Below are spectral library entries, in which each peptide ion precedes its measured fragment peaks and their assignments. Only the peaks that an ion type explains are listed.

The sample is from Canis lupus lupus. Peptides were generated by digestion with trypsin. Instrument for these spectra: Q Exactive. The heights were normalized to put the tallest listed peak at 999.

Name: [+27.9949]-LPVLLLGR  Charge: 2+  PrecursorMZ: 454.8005
{70.065, 881} [immonium P]
{72.081, 63} [immonium V]
{86.097, 140} [immonium L/I]
{169.133, 295} [internal-PV-CO]
{175.119, 48} [y1]
{197.128, 179} [internal-PV]
{232.140, 231} [y2]
{239.138, 867} [b2]
{310.211, 236} [a3]
{328.197, 74} [y3-NH3]
{338.207, 395} [b3]
{345.224, 332} [y3]
{384.259, 186} [y7²⁺]
{451.291, 132} [b4]
{458.307, 650} [y4]
{571.390, 999} [y5]
{670.458, 559} [y6]
Confidence: 90%